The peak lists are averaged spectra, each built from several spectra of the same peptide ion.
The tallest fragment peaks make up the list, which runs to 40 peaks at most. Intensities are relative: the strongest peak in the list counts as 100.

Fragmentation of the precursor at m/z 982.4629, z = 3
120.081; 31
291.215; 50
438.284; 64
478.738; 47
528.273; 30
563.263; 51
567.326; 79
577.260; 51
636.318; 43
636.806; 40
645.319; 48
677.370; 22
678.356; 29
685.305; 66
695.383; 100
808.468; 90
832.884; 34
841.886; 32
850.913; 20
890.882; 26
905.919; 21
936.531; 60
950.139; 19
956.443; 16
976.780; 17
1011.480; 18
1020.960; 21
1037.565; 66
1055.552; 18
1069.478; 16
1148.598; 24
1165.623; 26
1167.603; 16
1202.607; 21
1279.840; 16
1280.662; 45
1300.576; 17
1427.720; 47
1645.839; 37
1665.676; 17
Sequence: (+144.10)-RAGAEGS(+79.97)SNVFSMFDQTQIQEFK(+144.10)
Est. probability: 0.50
Other possibilities: (+144.10)-RAGAEGSS(+79.97)NVFSMFDQTQIQEFK(+144.10), 0.50
Localization is not certain.
Source protein: Myosin regulatory light chain 11 (Myl11, P97457)
Assignments, taking the likeliest candidate: 120.081 -> immonium F | 291.215 -> y1 | 438.284 -> y2 | 478.738 -> b9-H3PO4++ | 528.273 -> b10-H3PO4++ | 567.326 -> y3 | 577.260 -> b10++ | 645.319 -> b12-H3PO4++ | 677.370 -> y4-H2O | 678.356 -> y4-NH3 | 685.305 -> b12-H2O++ | 695.383 -> y4 | 808.468 -> y5 | 841.886 -> b15-H3PO4++ | 890.882 -> b15++ | 905.919 -> b16-H3PO4++ | 936.531 -> y6 | 976.780 -> p-NH3+++ | 1037.565 -> y7 | 1055.552 -> b10-H3PO4 | 1069.478 -> b18++ | 1148.598 -> y8-NH3 | 1165.623 -> y8 | 1202.607 -> b11-H3PO4 | 1280.662 -> y9 | 1300.576 -> b11 | 1427.720 -> y10

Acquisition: Taxon: Mus musculus. Fragmentation was carried out by HCD.